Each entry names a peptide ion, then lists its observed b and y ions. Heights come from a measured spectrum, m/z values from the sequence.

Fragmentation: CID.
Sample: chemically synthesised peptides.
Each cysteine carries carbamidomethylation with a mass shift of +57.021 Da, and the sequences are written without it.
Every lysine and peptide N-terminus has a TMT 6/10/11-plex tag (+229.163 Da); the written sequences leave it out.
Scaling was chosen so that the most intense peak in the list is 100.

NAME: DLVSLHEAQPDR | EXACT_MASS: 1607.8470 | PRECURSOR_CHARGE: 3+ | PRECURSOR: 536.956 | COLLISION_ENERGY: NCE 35
m/z	rel_int %	assignment
175.119	17	y1
290.146	2	y2
345.197	12	b1
387.199	37	y3
426.702	71	y7++
447.766	62	b6++
458.281	9	b2
483.244	14	y8++
512.287	100	b7++
515.257	51	y4
526.760	20	y9++
547.806	42	b8++
557.350	20	b3
576.294	6	y10++
586.294	100	y5
611.835	82	b9++
632.836	42	y11++
644.382	48	b4
660.361	11	b10++
715.337	98	y6
717.875	66	b11++
757.466	89	b5
852.396	17	y7
894.525	3	b6
1023.567	2	b7
1094.604	2	b8
$$$$

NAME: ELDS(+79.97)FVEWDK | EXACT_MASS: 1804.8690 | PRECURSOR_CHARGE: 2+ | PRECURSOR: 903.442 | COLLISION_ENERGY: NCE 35
m/z	rel_int %	assignment
359.213	16	b1
376.276	100	y1
453.250	3	y5++
472.297	14	b2
491.303	12	y2
526.784	3	y6++
587.324	93	b3
610.284	3	y7++
667.797	7	y8++
677.382	51	y3
724.339	5	y9++
754.322	11	b4
806.425	100	y4
905.493	1	y5
1000.459	14	b6
1052.561	48	y6
1129.502	21	b7
1219.560	40	y7
1315.581	8	b8
1334.587	5	y8
1430.608	36	b9
1447.671	7	y9
$$$$

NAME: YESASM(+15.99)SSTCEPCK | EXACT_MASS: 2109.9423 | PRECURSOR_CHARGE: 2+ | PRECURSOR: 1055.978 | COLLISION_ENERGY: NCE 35
m/z	rel_int %	assignment
522.276	25	b2
609.308	12	b3
633.359	100	y3
680.345	25	b4
762.402	12	y4
767.377	12	b5
922.432	12	y5
1001.445	12	b7
1110.512	12	y7
1197.544	25	y8
1478.598	38	b11
$$$$